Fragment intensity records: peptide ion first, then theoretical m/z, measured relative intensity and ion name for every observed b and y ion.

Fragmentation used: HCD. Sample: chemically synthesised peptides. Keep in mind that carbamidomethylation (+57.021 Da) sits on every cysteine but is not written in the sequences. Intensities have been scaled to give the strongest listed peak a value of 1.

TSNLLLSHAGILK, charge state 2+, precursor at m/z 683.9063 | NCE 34
147.11=0.308 [y1+]
189.09=0.113 [b2+]
260.20=0.167 [y2+]
303.13=0.507 [b3+]
416.21=0.395 [b4+]
430.30=0.120 [y4+]
476.30=0.038 [y9++]
501.34=0.184 [y5+]
529.30=0.120 [b5+]
589.87=0.043 [y11++]
638.40=0.279 [y6+]
725.43=0.562 [y7+]
838.51=1.000 [y8+]
866.47=0.057 [b8+]
951.60=0.683 [y9+]
1064.68=0.199 [y10+]
1107.62=0.087 [b11+]
1178.73=0.071 [y11+]
1220.70=0.065 [b12+]

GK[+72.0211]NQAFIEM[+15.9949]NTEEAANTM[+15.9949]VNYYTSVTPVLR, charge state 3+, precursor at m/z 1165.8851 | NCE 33
175.12=0.679 [y1+]
258.14=0.443 [b2+]
288.20=0.214 [y2+]
372.19=0.208 [b3+]
484.32=0.979 [y4+]
571.28=0.345 [b5+]
585.37=0.965 [y5+]
684.44=0.255 [y6+]
771.47=0.611 [y7+]
872.52=1.000 [y8+]
1035.58=0.935 [y9+]
1198.65=0.415 [y10+]
1312.69=0.629 [y11+]
1411.76=0.263 [y12+]

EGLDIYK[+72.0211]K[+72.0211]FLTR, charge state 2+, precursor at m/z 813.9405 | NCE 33
175.12=0.177 [y1+]
187.07=0.143 [b2+]
276.17=0.169 [y2+]
300.16=0.045 [b3+]
389.25=0.161 [y3+]
415.18=0.195 [b4+]
468.78=0.016 [y6++]
528.27=0.039 [b5+]
536.32=0.253 [y4+]
550.31=0.033 [y7++]
736.44=0.413 [y5+]
891.45=0.018 [b7+]
936.55=0.540 [y6+]
1099.61=1.000 [y7+]
1212.70=0.245 [y8+]
1327.73=0.320 [y9+]
1440.81=0.023 [y10+]
1497.83=0.013 [y11+]

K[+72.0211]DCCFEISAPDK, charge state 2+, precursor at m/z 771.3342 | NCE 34
147.11=0.290 [y1+]
262.14=0.176 [y2+]
316.15=0.333 [b2+]
359.19=1.000 [y3+]
430.23=0.291 [y4+]
517.26=0.404 [y5+]
630.35=0.266 [y6+]
759.39=0.175 [y7+]
906.46=0.158 [y8+]
1341.54=0.082 [y11+]

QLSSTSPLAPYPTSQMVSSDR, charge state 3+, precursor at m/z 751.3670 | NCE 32
175.12=0.892 [y1+]
242.15=0.167 [b2+]
377.18=0.147 [y3+]
416.21=0.023 [b4+]
464.21=0.381 [y4+]
554.26=1.000 [y10++]
563.28=0.413 [y5+]
604.29=0.206 [b6+]
635.79=0.064 [y11++]
684.32=0.270 [y12++]
694.32=0.245 [y6+]
701.35=0.204 [b7+]
719.84=0.076 [y13++]
814.43=0.112 [b8+]
822.38=0.154 [y7+]
868.42=0.143 [y16++]
885.47=0.214 [b9+]
909.41=0.314 [y8+]
982.52=0.006 [b10+]
1010.46=0.151 [y9+]
1107.51=0.805 [y10+]
1242.64=0.022 [b12+]
1270.57=0.044 [y11+]
1367.63=0.432 [y12+]
1438.66=0.026 [y13+]